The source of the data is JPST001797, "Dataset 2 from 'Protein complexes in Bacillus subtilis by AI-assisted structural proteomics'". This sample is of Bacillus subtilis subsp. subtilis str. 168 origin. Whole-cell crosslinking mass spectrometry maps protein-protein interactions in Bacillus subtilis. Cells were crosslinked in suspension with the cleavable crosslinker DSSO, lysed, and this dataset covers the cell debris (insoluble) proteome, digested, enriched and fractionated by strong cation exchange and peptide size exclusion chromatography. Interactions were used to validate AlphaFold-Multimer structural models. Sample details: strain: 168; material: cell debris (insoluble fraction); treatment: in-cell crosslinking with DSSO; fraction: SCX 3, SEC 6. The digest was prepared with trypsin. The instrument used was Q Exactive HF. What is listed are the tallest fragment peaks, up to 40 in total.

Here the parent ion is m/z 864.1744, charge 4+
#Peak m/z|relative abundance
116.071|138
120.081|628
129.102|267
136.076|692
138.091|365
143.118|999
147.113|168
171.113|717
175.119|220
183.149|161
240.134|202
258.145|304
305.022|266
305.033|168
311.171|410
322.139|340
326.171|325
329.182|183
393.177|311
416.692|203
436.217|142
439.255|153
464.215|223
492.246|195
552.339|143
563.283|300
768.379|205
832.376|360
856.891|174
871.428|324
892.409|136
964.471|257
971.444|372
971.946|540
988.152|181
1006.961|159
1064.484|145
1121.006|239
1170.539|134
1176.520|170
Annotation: 120.081 = F immonium | 136.076 = Y immonium | 143.118 = a2 | 171.113 = b2 | 175.119 = y1 | 240.134 = b3-H2O | 258.145 = b3 | 311.171 = b4-H2O | 322.139 = int(SAY) | 326.171 = int(PID) | 329.182 = b4 | 393.177 = int(SAYA) | 416.692 = y6++ | 439.255 = int(PIDL) | 492.246 = b5 | 552.339 = int(PIDLL) | 563.283 = b6 | 768.379 = y6-CH4SO | 832.376 = y6 | 856.891 = y14++ | 892.409 = y15++ | 964.471 = y26+++ | 971.444 = y17++ | 971.946 = y17++ iso1 | 988.152 = y27+++ | 1006.961 = y18++ | 1121.006 = y20++ | 1170.539 = y21++
Leading candidate: AVSAYAPIDLLVNNAGTAYGGFIEDVPM[Oxidation]EHFR
Confidence: fairly confident
Modifications: oxidation on M28 | Molecular formula: C156H233N39O48S | Error: -0.8 ppm | Intensity explained: 78% | Backbone bonds with an ion: 13 of 31 | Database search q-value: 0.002 | Protein match: Uncharacterized oxidoreductase YusZ (yusZ, P37959) | Protein positions: 74-105 | Stretches of unproven order: A1-V2, P7-L11, G16-T17, Y19-V26, P27-F31